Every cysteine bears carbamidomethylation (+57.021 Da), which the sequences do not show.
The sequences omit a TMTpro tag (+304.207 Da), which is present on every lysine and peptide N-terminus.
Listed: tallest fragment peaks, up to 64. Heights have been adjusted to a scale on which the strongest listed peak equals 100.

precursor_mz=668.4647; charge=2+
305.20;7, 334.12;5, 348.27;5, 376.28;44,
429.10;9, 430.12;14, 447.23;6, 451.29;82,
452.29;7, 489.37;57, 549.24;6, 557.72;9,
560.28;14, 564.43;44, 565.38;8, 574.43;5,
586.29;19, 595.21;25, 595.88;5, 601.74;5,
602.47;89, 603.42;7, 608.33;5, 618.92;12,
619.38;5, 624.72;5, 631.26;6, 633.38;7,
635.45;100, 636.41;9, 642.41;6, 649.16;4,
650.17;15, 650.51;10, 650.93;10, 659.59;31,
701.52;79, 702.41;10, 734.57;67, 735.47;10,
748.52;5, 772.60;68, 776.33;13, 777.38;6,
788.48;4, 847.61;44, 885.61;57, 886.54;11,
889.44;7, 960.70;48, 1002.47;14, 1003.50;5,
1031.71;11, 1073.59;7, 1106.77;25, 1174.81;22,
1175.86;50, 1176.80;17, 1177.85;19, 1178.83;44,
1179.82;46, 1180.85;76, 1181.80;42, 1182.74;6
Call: ALLVAIK
Probability correct: 99%
PTMs: only the fixed ones | Calculated mass: 1334.9147 Da | Precursor mass error: +0.1 ppm | Bonds covered: 6 of 6 | Source protein: Dihydrolipoamide acetyltransferase component of pyruvate dehydrogenase complex (KY5_4135, A0A291QCG1) | Organism: Streptomyces formicae | Measured neutral mass: 1334.915 Da
Fragment assignments:
* 348.27 = a1
* 376.28 = b1
* 451.29 = y1
* 452.29 = y1+i
* 489.37 = b2
* 564.43 = y2
* 565.38 = y2+i
* 574.43 = a3
* 602.47 = b3
* 603.42 = b3+i
* 635.45 = y3
* 636.41 = y3+i
* 659.59 = p-H2O^2
* 701.52 = b4
* 702.41 = b4+i
* 734.57 = y4
* 735.47 = y4+i
* 772.60 = b5
* 847.61 = y5
* 885.61 = b6
* 886.54 = b6+i
* 960.70 = y6

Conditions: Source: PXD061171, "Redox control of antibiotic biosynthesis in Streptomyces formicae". Sample from Streptomyces formicae. Experimental condition: material: whole-cell biomass; medium: SFM agar; time: 5 days growth. Peptides were generated by digestion with trypsin. The measurements used Orbitrap Eclipse as the mass spectrometer and CID for fragmentation. Fragment masses are of low resolution, good to about 0.5 m/z.